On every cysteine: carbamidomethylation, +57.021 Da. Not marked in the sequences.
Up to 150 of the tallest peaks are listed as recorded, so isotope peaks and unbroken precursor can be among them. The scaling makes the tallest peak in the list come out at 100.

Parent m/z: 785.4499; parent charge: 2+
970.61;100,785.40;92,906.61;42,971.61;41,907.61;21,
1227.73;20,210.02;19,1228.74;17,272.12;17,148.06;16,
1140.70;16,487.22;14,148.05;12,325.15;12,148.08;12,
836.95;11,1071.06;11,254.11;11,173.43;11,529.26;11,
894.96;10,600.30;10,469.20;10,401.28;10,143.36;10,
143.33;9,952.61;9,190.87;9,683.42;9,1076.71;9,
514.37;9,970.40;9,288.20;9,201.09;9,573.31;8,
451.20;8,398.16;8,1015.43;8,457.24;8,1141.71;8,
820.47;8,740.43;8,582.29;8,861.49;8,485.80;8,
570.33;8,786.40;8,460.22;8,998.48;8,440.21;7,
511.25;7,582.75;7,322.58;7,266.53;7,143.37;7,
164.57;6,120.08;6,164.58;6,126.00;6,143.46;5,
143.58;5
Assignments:
- y2 +HK(+4), 288.20
- y3 +I, 401.28
- y4 +I, 514.37
- y8, 970.61
- y8++, 485.80
- y10 +GL, 1140.70
- y11 +S, 1227.73
- b2 +EA, 201.09
- b3 +A, 272.12
- b6 +ASG, 487.22
- b7 +L, 600.30
- y8-CH4SO, 906.61
- y10-CH4SO, 1076.71
- b3-H2O, 254.11
- b4-H2O, 325.15
- b6-H2O, 469.20
- b7-H2O, 582.29
- internal PLM(ox)V, 457.24
- internal PLM(ox)VI, 570.33
- y8-CH4SO 13C, 907.61
- y8 13C, 971.61
- y10 13C, 1141.71
- y11 13C, 1228.74
Best candidate: EAAASGLPLM(ox)VIIHK(+4) (95%)
Chemical formula: C70H116[2H]4N18O20S; Precursor mass error: -2.9 ppm; Share of listed intensity explained: 50%; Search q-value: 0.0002; Source protein: Thioredoxin domain-containing protein 12 (TXNDC12, O95881); Residues: 49-63

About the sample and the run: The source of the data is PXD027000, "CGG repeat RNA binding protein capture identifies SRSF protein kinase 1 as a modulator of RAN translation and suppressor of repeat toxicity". Organism: Homo sapiens. Triplex SILAC HEK293T, PP7-tagged RNA baits captured with PCP-3xFLAG on M2 FLAG beads; on-bead DTT reduction and trypsin digestion; 50 cm PepMap C18 nano-LC, 180 min gradient; Orbitrap Fusion. Experimental condition: strain: HEK293T; material: cells; extract: FLAG pull-down of PP7-tagged RNA. Proteins were proteolysed with trypsin. Instrument: Orbitrap Fusion, HCD.